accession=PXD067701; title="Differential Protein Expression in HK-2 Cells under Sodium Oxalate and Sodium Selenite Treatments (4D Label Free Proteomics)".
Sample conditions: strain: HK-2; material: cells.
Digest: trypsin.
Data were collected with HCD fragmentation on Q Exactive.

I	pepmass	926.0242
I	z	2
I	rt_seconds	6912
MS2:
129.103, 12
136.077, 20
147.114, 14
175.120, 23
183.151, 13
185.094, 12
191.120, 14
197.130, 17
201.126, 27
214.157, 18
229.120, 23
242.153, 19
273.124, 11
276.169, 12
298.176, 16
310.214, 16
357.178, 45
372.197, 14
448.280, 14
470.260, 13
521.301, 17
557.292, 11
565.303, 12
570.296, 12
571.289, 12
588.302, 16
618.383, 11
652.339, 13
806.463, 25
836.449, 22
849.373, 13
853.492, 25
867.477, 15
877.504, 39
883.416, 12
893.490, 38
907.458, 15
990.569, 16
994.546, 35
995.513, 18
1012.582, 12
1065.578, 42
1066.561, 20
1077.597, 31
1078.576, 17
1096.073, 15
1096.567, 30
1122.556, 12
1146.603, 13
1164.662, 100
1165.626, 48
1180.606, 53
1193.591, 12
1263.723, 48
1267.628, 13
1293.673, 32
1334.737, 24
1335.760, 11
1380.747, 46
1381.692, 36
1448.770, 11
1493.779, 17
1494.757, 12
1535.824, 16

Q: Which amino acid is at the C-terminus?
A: Lysine (K).

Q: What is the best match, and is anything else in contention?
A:
1. TTLSNAVSSLASTGLSLTK	0.99

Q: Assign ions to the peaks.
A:
m/z 129.103: y1-H2O
m/z 147.114: y1
m/z 185.094: b2-H2O
m/z 298.176: b3-H2O
m/z 448.280: y4
m/z 570.296: b6-H2O
m/z 588.302: b6
m/z 618.383: y6
m/z 806.463: y8
m/z 877.504: y9
m/z 990.569: y10
m/z 1077.597: y11
m/z 1164.662: y12
m/z 1263.723: y13
m/z 1334.737: y14
m/z 1448.770: y15
m/z 1535.824: y16

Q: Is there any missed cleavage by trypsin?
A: None were missed.